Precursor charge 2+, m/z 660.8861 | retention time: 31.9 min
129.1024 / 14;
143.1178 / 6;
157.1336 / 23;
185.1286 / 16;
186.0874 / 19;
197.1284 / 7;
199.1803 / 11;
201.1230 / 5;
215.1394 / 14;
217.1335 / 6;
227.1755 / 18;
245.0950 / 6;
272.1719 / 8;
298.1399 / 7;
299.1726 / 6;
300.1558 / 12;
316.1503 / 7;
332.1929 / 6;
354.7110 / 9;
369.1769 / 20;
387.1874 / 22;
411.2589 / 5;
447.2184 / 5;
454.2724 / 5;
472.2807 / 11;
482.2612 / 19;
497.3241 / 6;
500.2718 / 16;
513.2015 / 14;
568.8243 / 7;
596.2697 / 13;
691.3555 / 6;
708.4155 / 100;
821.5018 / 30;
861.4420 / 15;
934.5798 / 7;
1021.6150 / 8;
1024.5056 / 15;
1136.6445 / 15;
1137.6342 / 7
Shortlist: {"ALDSIIPNPKPR": 0.99}
Mods: none | Molecular formula: C59H101N17O17 | Mass error: +1.1 ppm | Explained intensity: 70% | Bonds covered: 7 of 11 | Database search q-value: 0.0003 | Protein match: Fatty acid synthase (PSYICH_LOCUS15116, A0A9P0DBQ1)
Interpreted peaks: 157.1336 = a(2) | 185.1286 = b(2) | 199.1803 = int II-CO | 201.1230 = int SI | 227.1755 = int II | 272.1719 = y(2) | 298.1399 = int LDS-H2O | 300.1558 = b(3) | 316.1503 = int LDS | 354.7110 = y(6)^2 | 369.1769 = b(4)-H2O | 387.1874 = b(4) | 411.2589 = int SIIP | 472.2807 = a(5) | 482.2612 = b(5)-H2O | 497.3241 = y(4) | 500.2718 = b(5) | 568.8243 = y(10)^2 | 708.4155 = y(6) | 821.5018 = y(7) | 934.5798 = y(8) | 1021.6150 = y(9) | 1136.6445 = y(10)

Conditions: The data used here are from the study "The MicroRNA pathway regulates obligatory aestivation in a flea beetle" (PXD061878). This sample is of Psylliodes chrysocephalus origin. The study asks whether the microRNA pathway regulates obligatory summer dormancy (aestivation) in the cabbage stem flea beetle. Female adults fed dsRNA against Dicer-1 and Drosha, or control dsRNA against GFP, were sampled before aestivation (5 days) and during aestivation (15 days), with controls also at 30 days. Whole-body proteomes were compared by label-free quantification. Sample details: material: whole body, adult females (pool of 4). Proteolysis: trypsin. Instrument = Q Exactive; fragmentation = HCD.